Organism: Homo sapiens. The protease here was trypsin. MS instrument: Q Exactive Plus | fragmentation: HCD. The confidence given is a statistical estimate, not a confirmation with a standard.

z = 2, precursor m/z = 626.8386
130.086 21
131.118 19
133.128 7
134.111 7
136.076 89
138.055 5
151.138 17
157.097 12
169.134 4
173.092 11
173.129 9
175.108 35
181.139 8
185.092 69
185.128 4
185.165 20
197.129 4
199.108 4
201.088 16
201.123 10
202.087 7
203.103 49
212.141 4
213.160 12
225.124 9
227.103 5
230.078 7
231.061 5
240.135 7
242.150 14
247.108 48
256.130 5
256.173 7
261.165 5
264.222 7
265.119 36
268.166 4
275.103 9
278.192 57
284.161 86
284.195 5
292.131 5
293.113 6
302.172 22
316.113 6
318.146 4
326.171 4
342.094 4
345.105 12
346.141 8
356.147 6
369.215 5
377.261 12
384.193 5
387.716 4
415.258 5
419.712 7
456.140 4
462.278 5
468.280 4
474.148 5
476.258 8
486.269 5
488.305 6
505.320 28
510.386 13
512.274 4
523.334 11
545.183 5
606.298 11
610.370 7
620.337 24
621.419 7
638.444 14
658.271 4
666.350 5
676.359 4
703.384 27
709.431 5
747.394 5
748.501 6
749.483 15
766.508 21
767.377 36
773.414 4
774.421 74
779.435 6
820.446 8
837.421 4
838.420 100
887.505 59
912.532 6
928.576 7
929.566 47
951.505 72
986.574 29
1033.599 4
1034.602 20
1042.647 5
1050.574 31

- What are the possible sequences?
  TTVLAM[Oxidation]DQVPR[Label:13C(6)], probability 99%

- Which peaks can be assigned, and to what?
  y1 181.139, y2 278.192, y3 377.261, y4 505.320, y6 767.377, y6 2+ 384.193, y7 838.420, y7 2+ 419.712, y8 951.505, y8 2+ 476.258, y9 1050.574, b2 203.103, b3 302.172, b4 415.258, y2-NH3 261.165, y6-CH4SO 703.384, y7-CH4SO 774.421, y7-CH4SO 2+ 387.716, y8-CH4SO 887.505, y9-CH4SO 986.574, b2-H2O 185.092, b3-H2O 284.161, b5-H2O 468.280, a2 175.108, internal VP-CO 169.134, internal TV-CO 173.129, internal LA 185.128, internal VL-CO 185.165, internal VP 197.129, internal TV 201.123, internal VL 213.160, internal VLA 284.195

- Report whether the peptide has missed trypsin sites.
  There are none.

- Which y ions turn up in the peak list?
  y1, y2, y3, y4, y6, y7, y8 and y9.